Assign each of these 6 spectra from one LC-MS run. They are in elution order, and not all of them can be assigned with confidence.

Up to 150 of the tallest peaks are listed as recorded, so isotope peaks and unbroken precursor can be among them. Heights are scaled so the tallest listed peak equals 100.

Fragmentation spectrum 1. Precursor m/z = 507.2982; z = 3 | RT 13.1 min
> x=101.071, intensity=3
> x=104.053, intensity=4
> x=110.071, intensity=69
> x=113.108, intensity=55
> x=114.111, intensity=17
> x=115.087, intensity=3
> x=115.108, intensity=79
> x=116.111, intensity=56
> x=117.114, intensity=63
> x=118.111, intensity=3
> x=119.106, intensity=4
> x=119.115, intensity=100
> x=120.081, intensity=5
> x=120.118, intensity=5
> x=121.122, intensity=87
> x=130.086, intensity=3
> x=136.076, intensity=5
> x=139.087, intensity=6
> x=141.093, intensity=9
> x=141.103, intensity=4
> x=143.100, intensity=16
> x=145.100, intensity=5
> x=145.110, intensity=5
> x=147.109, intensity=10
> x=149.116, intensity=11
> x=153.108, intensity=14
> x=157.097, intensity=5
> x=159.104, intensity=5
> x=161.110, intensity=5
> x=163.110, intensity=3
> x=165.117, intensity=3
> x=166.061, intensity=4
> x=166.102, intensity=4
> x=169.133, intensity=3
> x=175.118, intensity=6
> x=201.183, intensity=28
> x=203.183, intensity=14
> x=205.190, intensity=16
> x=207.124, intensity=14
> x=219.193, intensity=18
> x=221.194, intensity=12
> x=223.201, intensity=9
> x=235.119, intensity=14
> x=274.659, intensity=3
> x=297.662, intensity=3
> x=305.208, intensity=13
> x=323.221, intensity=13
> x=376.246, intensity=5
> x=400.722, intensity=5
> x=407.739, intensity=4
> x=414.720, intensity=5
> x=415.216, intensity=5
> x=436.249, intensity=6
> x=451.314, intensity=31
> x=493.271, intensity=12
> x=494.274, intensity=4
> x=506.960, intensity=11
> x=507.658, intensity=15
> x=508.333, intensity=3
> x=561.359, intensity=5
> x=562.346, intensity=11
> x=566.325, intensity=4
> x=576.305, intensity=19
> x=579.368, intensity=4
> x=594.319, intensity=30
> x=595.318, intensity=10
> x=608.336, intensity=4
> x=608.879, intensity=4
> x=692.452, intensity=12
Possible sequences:
  (itraq8)-MGTPHLQK(itraq8) (90%)
Interpreted peaks: 101.071 Q immonium | 104.053 M immonium | 110.071 H immonium | 113.108 tag reporter | 114.111 tag reporter | 115.108 tag reporter | 116.111 tag reporter | 117.114 tag reporter | 118.111 tag reporter | 119.106 tag reporter | 119.115 tag reporter | 120.118 tag reporter | 121.122 tag reporter | 305.208 whole tag | 414.720 b5++ | 436.249 b1 | 451.314 y1 | 493.271 b2 | 494.274 b2 iso1 | 561.359 y2-H2O | 562.346 y2-NH3 | 566.325 a3 | 576.305 b3-H2O | 579.368 y2 | 594.319 b3 | 595.318 b3 iso1 | 692.452 y3

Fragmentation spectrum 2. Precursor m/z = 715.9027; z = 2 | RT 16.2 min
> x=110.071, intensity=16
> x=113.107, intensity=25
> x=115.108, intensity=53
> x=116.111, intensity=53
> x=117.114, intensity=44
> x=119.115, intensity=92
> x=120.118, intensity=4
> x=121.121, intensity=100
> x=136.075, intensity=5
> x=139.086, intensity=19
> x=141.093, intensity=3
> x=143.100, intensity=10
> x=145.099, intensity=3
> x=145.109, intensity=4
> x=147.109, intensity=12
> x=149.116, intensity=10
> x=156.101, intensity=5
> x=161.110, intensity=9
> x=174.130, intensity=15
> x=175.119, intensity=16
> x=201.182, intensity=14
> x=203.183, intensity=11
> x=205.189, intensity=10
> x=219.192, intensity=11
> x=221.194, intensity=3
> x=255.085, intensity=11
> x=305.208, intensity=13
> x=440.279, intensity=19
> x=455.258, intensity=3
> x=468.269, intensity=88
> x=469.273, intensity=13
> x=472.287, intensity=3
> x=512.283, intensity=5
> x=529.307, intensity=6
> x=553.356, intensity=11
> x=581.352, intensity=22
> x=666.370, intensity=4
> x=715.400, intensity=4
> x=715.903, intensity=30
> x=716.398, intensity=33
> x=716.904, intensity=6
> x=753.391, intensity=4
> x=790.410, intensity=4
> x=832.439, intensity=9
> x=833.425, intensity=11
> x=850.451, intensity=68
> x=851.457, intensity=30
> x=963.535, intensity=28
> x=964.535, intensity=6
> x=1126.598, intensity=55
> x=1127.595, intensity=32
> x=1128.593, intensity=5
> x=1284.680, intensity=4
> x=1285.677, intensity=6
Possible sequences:
  (itraq8)-YIPSHGPLSR (98%)
Interpreted peaks: 110.071 H immonium | 113.107 tag reporter | 115.108 tag reporter | 116.111 tag reporter | 117.114 tag reporter | 119.115 tag reporter | 120.118 tag reporter | 121.121 tag reporter | 136.075 Y immonium | 175.119 y1 | 440.279 a1 | 455.258 y4-NH3 | 468.269 b1 | 469.273 b1 iso1 | 472.287 y4 | 512.283 y5-NH3 | 529.307 y5 | 553.356 a2 | 581.352 b2 | 666.370 y6 | 715.903 precursor++ | 716.398 precursor++ iso1 | 716.904 precursor++ iso2 | 753.391 y7 | 832.439 y8-H2O | 833.425 y8-NH3 | 850.451 y8 | 851.457 y8 iso1 | 963.535 y9 | 964.535 y9 iso1

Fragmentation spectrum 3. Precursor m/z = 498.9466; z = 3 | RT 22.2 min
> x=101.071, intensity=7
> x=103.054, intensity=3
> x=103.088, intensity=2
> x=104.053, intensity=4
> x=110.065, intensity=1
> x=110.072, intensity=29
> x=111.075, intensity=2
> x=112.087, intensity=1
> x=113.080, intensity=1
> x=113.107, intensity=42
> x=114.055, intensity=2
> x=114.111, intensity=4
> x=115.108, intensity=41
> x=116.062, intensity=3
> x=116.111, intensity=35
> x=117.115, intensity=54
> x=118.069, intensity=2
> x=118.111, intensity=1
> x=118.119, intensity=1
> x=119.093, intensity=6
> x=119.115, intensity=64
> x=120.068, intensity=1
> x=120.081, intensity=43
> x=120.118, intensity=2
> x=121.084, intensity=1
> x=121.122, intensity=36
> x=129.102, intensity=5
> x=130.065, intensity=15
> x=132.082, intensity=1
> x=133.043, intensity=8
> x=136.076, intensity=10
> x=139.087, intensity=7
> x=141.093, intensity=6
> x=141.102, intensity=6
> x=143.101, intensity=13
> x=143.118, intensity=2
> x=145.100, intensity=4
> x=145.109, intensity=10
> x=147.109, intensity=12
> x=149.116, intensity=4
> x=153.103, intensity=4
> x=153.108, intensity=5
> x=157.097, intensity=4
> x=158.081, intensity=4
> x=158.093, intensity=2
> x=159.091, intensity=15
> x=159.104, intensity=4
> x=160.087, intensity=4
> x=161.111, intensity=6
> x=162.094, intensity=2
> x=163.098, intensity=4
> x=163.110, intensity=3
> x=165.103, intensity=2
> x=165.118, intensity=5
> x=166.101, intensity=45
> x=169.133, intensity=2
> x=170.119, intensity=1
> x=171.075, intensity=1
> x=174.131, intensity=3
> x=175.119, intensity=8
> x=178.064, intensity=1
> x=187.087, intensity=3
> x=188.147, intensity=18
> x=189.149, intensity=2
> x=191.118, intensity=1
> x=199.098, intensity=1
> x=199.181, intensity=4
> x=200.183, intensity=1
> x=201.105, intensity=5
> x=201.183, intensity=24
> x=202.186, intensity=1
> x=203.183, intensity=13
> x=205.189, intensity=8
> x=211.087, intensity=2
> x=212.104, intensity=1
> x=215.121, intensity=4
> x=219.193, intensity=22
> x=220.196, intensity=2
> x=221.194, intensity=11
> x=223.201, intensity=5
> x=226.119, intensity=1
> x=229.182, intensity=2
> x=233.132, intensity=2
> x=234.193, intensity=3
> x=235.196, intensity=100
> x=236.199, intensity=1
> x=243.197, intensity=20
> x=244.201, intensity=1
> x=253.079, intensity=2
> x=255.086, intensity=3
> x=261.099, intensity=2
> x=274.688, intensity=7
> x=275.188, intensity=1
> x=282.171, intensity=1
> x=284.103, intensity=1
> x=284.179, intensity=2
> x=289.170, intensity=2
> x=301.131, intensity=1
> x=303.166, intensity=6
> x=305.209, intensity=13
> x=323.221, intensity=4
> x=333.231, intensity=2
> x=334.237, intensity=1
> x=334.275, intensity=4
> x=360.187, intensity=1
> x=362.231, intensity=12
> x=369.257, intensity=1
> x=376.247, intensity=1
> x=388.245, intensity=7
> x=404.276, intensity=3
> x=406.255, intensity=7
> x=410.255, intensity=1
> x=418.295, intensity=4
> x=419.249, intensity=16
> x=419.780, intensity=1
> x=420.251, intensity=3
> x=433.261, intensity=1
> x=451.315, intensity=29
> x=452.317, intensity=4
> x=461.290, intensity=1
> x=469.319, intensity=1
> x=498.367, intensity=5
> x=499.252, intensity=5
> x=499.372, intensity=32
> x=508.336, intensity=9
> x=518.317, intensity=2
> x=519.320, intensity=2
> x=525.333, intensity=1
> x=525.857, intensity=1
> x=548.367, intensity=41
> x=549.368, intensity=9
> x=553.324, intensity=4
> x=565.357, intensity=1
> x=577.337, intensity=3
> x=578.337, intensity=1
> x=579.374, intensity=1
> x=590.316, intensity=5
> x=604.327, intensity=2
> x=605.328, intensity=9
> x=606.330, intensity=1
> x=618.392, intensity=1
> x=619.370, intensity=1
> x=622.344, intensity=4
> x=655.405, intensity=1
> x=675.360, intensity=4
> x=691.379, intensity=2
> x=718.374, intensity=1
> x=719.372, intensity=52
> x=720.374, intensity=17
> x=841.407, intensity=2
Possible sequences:
  (itraq8)-GGWNPMPK(itraq8) (70%)
  something else (30%)
Interpreted peaks: 104.053 M immonium | 113.107 tag reporter | 114.111 tag reporter | 115.108 tag reporter | 116.111 tag reporter | 117.115 tag reporter | 118.111 tag reporter | 118.119 tag reporter | 119.115 tag reporter | 120.118 tag reporter | 121.122 tag reporter | 159.091 W immonium | 274.688 y2++ | 275.188 y2++ iso1 | 305.209 whole tag | 362.231 b1 | 419.249 b2 | 420.251 b2 iso1 | 451.315 y1 | 452.317 y1 iso1 | 548.367 y2 | 549.368 y2 iso1 | 577.337 a3 | 578.337 a3 iso1 | 605.328 b3 | 606.330 b3 iso1 | 691.379 a4 | 719.372 b4 | 720.374 b4 iso1

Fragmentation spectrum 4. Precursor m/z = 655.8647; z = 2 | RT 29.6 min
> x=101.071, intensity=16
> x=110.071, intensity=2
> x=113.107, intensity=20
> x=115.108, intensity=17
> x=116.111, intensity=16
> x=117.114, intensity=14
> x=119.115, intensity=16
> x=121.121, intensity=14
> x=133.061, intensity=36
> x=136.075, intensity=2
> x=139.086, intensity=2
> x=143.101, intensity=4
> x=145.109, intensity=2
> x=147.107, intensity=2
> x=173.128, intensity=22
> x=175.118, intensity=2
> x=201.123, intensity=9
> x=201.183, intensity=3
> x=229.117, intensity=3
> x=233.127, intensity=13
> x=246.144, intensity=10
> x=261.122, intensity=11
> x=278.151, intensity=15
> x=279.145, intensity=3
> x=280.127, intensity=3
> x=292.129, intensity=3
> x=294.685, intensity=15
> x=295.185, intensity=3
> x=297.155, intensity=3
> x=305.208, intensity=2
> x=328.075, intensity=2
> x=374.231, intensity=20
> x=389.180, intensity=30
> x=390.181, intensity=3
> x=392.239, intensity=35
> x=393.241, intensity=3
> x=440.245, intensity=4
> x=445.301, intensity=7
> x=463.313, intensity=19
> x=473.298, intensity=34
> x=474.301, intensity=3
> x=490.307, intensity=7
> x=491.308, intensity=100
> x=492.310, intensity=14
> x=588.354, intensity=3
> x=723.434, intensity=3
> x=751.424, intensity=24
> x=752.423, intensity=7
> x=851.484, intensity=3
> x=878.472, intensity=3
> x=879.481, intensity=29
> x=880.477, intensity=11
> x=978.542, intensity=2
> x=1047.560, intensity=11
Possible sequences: no reliable match

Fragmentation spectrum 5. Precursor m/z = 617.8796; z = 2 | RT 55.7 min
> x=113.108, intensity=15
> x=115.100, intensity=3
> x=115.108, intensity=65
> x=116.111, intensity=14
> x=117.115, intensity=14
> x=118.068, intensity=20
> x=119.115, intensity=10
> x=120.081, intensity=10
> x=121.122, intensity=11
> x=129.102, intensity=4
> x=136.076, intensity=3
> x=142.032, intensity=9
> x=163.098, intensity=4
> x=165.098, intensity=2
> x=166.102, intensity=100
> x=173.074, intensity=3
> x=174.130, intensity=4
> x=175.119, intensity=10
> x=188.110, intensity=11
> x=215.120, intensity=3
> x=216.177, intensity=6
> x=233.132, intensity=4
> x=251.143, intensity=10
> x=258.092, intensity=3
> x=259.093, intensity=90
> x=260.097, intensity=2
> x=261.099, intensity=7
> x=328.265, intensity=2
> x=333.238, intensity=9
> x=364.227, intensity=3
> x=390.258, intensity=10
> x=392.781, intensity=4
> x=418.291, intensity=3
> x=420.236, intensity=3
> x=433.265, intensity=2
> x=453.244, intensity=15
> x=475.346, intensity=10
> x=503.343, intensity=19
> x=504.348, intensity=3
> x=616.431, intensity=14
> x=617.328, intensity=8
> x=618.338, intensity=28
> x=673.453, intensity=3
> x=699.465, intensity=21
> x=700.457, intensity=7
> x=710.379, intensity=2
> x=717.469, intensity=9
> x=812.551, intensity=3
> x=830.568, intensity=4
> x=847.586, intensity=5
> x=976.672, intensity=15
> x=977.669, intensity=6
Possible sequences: unknown

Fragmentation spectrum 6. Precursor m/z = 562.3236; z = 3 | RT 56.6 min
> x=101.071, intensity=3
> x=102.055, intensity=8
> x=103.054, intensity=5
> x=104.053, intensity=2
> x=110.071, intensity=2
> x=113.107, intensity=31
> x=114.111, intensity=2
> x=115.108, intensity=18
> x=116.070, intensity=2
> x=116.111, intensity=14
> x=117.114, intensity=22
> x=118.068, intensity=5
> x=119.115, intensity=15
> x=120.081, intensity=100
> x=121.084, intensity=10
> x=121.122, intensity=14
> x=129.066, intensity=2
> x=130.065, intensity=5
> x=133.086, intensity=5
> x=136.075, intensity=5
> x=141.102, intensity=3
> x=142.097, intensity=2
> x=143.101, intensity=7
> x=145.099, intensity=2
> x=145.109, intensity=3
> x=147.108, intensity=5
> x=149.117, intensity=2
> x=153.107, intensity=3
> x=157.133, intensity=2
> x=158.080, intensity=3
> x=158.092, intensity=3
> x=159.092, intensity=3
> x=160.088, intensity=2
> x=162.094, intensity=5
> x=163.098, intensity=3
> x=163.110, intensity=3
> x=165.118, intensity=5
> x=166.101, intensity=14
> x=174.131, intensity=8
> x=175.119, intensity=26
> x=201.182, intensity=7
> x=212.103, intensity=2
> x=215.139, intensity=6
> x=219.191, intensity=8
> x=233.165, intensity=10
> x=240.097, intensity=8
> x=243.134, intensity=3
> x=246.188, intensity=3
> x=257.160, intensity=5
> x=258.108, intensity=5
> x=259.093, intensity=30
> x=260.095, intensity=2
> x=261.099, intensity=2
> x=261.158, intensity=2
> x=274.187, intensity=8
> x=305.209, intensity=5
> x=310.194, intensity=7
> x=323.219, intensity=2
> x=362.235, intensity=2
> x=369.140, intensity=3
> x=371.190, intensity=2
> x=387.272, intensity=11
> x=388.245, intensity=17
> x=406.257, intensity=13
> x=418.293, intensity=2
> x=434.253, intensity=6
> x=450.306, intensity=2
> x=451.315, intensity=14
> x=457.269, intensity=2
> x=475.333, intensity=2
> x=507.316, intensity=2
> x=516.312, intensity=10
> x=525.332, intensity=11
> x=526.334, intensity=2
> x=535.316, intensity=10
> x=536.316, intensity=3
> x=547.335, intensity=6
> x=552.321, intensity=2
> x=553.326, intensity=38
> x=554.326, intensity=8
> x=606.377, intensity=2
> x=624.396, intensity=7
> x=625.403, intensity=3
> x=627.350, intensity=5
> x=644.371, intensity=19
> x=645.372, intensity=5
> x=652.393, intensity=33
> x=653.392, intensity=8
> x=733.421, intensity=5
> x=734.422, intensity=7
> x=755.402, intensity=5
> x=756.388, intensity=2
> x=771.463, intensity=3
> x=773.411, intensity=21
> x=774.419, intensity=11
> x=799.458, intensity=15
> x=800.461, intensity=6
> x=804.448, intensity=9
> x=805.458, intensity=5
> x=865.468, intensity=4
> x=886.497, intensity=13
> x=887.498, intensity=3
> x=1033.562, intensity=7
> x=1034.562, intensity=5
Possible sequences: no confident match

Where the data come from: Digestion: trypsin. Instrument used: Q Exactive.